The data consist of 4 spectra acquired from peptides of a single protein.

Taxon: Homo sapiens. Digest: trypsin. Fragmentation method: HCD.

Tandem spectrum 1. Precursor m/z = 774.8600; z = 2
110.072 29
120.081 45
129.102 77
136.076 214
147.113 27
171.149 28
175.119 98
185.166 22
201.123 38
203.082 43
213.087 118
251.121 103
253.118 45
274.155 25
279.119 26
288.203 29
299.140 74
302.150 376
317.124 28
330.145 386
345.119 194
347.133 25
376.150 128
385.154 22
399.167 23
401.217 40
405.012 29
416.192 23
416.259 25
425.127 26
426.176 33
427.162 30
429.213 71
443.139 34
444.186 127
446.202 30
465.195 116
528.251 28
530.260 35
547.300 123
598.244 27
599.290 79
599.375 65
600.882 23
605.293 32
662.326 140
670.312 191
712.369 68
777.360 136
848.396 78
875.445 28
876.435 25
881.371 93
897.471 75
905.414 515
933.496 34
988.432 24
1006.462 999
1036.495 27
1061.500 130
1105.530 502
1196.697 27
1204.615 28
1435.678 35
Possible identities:
- [Carbamyl]-N[Deamidated]WVVTGADDMQIR, probability 99%
Fragment annotation: y1 (175.119), internal VT (201.123), y2 (288.203), a2 (317.124), b2 (345.119), a3 (416.192), y3 (416.259), b3-H2O (426.176), b3-NH3 (427.162), b3 (444.186), y4 (547.300), y5 (662.326), y6 (777.360), y7 (848.396), y8 (905.414), y9 (1006.462), y10 (1105.530), y11 (1204.615)

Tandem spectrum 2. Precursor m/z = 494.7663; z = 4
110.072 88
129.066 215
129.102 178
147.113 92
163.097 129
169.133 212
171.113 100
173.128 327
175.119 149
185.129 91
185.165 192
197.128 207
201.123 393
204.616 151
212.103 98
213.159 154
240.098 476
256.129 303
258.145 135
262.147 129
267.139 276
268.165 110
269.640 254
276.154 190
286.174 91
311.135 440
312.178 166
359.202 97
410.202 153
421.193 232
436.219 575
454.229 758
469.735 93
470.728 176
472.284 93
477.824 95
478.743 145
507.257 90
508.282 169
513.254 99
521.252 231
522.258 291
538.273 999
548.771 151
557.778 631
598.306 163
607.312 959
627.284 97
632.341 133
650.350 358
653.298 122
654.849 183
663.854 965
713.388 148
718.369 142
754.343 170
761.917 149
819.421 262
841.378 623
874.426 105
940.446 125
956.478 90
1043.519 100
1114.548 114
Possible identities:
- PASPTPVIVASHTANKEEK, probability 99%
Fragment annotation: immonium H (110.072), y1-H2O (129.102), y1 (147.113), internal PV-CO (169.133), internal VA (171.113), internal VI-CO (185.165), internal PV (197.128), internal VI (213.159), b3 (256.129), y2-H2O (258.145), y2 (276.154), b5-H2O (436.219), b5 (454.229), y8-H2O++ (469.735), y8++ (478.743), y14+++ (508.282), y9-H2O++ (513.254), y9++ (522.258), y10-H2O++ (548.771), y10++ (557.778), y11-H2O++ (598.306), y11++ (607.312), b7-H2O (632.341), b7 (650.350), y12-H2O++ (654.849), y12++ (663.854), y13++ (713.388), y6 (718.369), y14++ (761.917), y7 (819.421), y8 (956.478), y9 (1043.519), y10 (1114.548)

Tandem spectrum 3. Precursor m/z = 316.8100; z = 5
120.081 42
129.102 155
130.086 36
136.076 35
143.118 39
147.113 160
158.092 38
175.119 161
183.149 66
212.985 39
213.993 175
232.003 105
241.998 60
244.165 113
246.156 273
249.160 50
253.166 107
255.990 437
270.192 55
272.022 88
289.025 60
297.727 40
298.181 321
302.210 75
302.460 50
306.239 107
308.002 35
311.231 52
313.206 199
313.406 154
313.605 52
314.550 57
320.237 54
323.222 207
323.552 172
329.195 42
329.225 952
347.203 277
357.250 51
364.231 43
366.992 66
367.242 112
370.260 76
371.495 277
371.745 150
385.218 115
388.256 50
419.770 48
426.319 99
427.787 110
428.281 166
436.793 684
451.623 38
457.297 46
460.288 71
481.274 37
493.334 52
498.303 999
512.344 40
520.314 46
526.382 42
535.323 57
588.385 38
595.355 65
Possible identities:
- PLRLDIKRKLTAR, probability 90%
Fragment annotation: y1-NH3 (158.092), y1 (175.119), a2 (183.149), y2 (246.156), internal LR (270.192), b5++ (298.181), parent-H2O^5 (313.206), parent-NH3^5 (313.406), parent-NH3^5 iso1 (313.605), y3-H2O (329.195), y8+++ (329.225), y3 (347.203), y6-NH3++ (364.231), b3 (367.242), internal RLD (385.218), y7-H2O++ (427.787), y7-NH3++ (428.281), y7++ (436.793), y11+++ (457.297), y4 (460.288), y8++ (493.334), internal LRLD (498.303), internal IKRK (526.382), y5 (588.385), b5 (595.355)

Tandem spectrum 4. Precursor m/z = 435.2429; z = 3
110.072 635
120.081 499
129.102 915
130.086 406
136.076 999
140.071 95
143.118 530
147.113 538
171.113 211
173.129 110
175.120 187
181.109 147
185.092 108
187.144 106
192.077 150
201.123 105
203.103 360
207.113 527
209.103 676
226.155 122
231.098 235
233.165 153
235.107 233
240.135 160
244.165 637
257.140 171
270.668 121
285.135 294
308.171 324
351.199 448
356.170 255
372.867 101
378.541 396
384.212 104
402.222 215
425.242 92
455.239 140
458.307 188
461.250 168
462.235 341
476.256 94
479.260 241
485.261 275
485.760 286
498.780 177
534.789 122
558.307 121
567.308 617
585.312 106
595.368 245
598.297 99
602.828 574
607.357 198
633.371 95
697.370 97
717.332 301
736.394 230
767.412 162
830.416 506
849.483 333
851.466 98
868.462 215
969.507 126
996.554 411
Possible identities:
- VAHFLEKQGFK, probability 99%
Fragment annotation: immonium H (110.072), immonium F (120.081), y1-H2O (129.102), y1-NH3 (130.086), a2 (143.118), y1 (147.113), b2 (171.113), internal AH-CO (181.109), internal AH (209.103), y4++ (240.135), internal HF-CO (257.140), internal HF (285.135), b3 (308.171), y3 (351.199), internal AHF (356.170), y9+++ (378.541), y10+++ (402.222), y7++ (425.242), b4 (455.239), y4-H2O (461.250), y4-NH3 (462.235), y4 (479.260), y8++ (498.780), y9-H2O++ (558.307), y9++ (567.308), y10++ (602.828), y5 (607.357), b6 (697.370), y6 (736.394), y7 (849.483), y8 (996.554)

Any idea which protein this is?
Coatomer subunit beta' (COPB2, P35606).

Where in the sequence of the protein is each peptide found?
PLRLDIKRKLTAR (2-14), NWVVTGADDMQIR (70-82), VAHFLEKQGFK (621-631), PASPTPVIVASHTANKEEK (857-875).

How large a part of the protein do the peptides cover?
Coverage: 56 of 906 residues, 6%.